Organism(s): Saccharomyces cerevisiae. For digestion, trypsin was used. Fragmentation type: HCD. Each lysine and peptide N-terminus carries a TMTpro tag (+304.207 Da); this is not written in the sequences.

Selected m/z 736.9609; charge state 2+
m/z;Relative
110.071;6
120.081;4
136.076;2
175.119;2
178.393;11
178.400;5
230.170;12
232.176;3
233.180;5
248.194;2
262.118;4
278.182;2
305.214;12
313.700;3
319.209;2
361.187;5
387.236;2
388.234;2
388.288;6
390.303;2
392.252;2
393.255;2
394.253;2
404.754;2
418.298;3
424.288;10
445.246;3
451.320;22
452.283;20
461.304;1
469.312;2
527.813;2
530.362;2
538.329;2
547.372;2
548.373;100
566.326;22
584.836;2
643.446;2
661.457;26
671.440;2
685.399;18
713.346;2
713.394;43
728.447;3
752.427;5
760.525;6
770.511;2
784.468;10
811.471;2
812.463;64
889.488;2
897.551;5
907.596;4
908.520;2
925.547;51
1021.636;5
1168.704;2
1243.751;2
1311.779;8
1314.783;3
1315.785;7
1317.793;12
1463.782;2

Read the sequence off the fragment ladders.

The precursor sits at m/z 736.9609 with charge 2+, so the neutral mass is 1471.907 Da.

Series: y; read from: C-terminus; start: water plus a proton (19.018):
y1 451.320: +432.302 = K(+304.21)
y2 548.373: +97.053 = P
y3 661.457: +113.084 = L/I
y4 760.525: +99.068 = V
y5 907.596: +147.071 = F
y6 1021.636: +114.040 = N
From the final y ion to the full peptide (MH+): 451.28 = F with the terminal +304.21

b series from the N-terminal end, starting value H+ (1.007):
b1 452.283: +451.276 = F with the terminal +304.21
b2 566.326: +114.043 = N
b3 713.394: +147.068 = F
b4 812.463: +99.069 = V
b5 925.547: +113.084 = L/I
From the final b ion to the whole peptide (MH+ minus water): 529.36 = a gap (could be K(+304.21) + P, in either order)

FNFVLPK, calculated mass 1471.905 Da, is the peptide that was matched. These steps cannot tell L from I.

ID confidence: almost certain
Marked peaks: 451.32 -> y1 | 548.37 -> y2 | 661.46 -> y3 | 760.53 -> y4 | 907.60 -> y5 | 1021.64 -> y6 | 452.28 -> b1 | 566.33 -> b2 | 713.39 -> b3 | 812.46 -> b4 | 925.55 -> b5 | 530.36 -> y2-H2O | 643.45 -> y3-H2O | 908.52 -> b5-NH3 | 424.29 -> a1 | 538.33 -> a2 | 685.40 -> a3 | 784.47 -> a4 | 897.55 -> a5 | 728.45 -> precursor-NH3²⁺ | 262.12 -> int(NF) | 361.19 -> int(NFV) | 120.08 -> Imm-F | 305.21 -> intact tag